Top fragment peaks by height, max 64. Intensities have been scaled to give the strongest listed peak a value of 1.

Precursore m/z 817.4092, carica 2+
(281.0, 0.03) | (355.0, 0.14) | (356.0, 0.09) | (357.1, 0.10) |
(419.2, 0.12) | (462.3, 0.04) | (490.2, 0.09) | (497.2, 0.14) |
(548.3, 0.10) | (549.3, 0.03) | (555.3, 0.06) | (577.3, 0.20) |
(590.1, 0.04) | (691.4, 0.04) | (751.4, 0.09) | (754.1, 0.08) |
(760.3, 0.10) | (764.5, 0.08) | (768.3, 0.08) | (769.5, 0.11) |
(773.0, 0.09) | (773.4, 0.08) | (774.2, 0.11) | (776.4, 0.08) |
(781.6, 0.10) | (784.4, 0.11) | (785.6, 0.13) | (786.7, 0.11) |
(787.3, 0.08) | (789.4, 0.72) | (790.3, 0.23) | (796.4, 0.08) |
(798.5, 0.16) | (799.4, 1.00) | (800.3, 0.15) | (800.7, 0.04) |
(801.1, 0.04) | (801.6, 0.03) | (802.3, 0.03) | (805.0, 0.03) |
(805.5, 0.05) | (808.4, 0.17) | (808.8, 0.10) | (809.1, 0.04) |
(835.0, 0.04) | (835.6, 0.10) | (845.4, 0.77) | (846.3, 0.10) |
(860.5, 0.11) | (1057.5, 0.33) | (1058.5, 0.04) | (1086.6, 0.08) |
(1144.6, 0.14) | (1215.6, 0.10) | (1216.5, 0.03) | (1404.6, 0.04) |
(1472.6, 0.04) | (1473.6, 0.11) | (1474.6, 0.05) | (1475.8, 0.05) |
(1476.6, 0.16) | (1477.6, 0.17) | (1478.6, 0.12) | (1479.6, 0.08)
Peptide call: [TMTpro]-NASPDAPESAAGSR (90%)
Modified residues: a TMTpro tag on the N-terminus
Calculated monoisotopic mass: 1632.8028 Da
Precursor error: +0.6 ppm
Intensity explained: 42%
Bond coverage: 6 of 13
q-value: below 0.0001
Residues whose order the peaks leave open: P4-D5, P7-E8, S9-R14
What each peak is:
548.3 y6
774.2 y8
845.4 y9
1057.5 y11
1144.6 y12
1215.6 y13
419.2 b1
490.2 b2
577.3 b3
789.4 b5
860.5 b6
1086.6 b8
462.3 a2
808.4 prec-H2O^2
790.3 b5 iso1
846.3 y9 iso1
1058.5 y11 iso1
1216.5 y13 iso1

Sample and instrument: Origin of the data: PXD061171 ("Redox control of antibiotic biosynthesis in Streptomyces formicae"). The sample is from Streptomyces formicae. Experimental condition: material: whole-cell biomass; medium: SFM agar; time: 5 days growth. Protein cleavage by trypsin. The measurements used Orbitrap Eclipse as the mass spectrometer and CID for fragmentation. Fragment m/z values are accurate only to about 0.5.